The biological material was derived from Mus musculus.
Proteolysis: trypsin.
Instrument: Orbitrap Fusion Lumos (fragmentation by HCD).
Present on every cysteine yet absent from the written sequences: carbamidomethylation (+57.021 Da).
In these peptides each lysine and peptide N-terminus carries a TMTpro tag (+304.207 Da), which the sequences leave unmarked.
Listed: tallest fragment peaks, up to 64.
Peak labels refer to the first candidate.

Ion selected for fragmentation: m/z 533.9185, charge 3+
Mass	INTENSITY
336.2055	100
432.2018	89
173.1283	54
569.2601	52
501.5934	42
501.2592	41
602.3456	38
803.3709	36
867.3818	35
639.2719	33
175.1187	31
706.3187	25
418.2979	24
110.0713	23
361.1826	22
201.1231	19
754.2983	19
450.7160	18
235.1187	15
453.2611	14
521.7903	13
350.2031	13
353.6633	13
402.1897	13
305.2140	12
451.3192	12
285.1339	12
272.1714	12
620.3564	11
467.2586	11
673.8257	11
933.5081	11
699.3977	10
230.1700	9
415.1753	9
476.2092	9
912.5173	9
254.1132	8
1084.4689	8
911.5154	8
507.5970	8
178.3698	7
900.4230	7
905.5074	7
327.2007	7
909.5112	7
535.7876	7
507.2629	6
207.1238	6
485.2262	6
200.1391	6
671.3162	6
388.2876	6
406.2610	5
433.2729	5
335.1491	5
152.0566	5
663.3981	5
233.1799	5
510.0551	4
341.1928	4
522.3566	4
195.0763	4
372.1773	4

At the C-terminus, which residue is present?
R, arginine.

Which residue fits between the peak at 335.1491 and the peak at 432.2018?
Gap: 97.0527 | Match: proline (P) | Residue mass: 97.0528

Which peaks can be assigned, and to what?
175.1187 → y1 +R
335.1491 → y2 +C
432.2018 → y3 +P
569.2601 → y4 +H
285.1339 → y4 2+
706.3187 → y5 +H
353.6633 → y5 2+
803.3709 → y6 +P
402.1897 → y6 2+
900.4230 → y7 +P
450.7160 → y7 2+
418.2979 → b1 +L
415.1753 → y3-NH3
485.2262 → y8-H3PO4 2+
1084.4689 → y9-H3PO4
602.3456 → b3-H3PO4
699.3977 → b4-H3PO4
933.5081 → b6-H3PO4
467.2586 → b6-H3PO4 2+
535.7876 → b7-H3PO4 2+
501.2592 → precursor-H3PO4 3+
207.1238 → int. PH-CO
235.1187 → int. PH
372.1773 → int. PHH
110.0713 → imm. H
305.2140 → intact tag
501.5934 → precursor-H3PO4 3+ isotope

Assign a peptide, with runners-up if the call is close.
{"LDS[+79.9663]PPHHPCR": "secure"}

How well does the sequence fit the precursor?
That is an error of -0.8 ppm, since the calculated m/z is 533.9189.